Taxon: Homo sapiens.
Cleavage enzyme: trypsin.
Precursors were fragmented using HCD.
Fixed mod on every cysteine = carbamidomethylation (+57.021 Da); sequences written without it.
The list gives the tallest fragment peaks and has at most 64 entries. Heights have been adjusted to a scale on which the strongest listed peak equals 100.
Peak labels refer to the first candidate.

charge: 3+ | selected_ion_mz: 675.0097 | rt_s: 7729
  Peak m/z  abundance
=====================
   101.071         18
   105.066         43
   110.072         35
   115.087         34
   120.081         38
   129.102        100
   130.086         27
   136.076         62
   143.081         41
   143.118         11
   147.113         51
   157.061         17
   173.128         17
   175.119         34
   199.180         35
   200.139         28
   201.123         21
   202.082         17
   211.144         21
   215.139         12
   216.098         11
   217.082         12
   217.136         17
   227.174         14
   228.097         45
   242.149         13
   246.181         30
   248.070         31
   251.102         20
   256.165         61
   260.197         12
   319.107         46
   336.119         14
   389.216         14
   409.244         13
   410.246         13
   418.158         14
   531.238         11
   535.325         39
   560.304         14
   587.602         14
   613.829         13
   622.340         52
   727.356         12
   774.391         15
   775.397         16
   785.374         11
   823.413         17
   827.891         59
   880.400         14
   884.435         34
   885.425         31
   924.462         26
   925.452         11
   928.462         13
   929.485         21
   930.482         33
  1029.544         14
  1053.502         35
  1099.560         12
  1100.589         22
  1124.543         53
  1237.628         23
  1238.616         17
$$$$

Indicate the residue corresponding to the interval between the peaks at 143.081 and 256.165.
Peak-to-peak difference 113.084; matches leucine or isoleucine (L/I), residue mass 113.084.

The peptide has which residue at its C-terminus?
The residue is lysine (K).

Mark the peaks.
147.11 (y1 +K), 535.33 (y4 +PYK), 823.41 (y6 +CQ), 924.46 (y7 +T), 1053.50 (y8 +E), 1124.54 (y9 +A), 1237.63 (y10 +L), 727.36 (y12++ +SE), 827.89 (y14++ +SN), 884.44 (y15++ +L), 143.08 (b2 +AA), 256.17 (b3 +L), 1099.56 (b11), 129.10 (y1-H2O), 130.09 (y1-NH3), 115.09 (a2), 389.22 (int PYK), 418.16 (int SNSE), 101.07 (imm. Q), 136.08 (imm. Y)

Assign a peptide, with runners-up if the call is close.
AALLSNSELAETCQPYKK - near certain, 99%